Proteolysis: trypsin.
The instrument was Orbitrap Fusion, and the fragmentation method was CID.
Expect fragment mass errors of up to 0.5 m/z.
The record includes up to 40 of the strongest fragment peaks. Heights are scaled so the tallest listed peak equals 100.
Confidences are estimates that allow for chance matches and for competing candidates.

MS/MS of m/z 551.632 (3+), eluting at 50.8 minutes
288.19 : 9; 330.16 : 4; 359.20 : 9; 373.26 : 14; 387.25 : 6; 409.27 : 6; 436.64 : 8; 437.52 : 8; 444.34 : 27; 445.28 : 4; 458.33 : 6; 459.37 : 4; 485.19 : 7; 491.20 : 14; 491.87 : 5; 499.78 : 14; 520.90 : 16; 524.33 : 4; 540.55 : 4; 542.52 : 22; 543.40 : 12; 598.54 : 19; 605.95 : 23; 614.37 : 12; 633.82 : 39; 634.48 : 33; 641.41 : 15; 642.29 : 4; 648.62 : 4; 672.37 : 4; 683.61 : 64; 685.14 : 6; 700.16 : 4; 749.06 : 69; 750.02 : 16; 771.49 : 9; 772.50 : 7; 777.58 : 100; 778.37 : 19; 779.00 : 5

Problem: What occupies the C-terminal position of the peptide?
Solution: It is lysine (K).

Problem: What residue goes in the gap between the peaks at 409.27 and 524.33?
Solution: A difference of 115.06 is observed; it matches aspartate (D), residue mass 115.03.

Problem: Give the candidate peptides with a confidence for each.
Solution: VGMVAVDDKTIDYVK
How sure: 99%

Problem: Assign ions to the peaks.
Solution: 288.19 b3, 359.20 a4, 387.25 b4, 409.27 y3, 491.20 y8^2, 499.78 y13^3 or b10-H2O^2, 524.33 y4, 598.54 y10^2, 633.82 y11^2, 672.37 b7, 683.61 y12^2, 749.06 y13^2, 777.58 y14^2

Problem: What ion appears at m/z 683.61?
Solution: The peak at m/z 683.61 is the ion y12^2, which here means the last 12 residues (VAVDDKTIDYVK), charge 2+.

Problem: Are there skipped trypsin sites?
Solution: Yes, 1: after K9.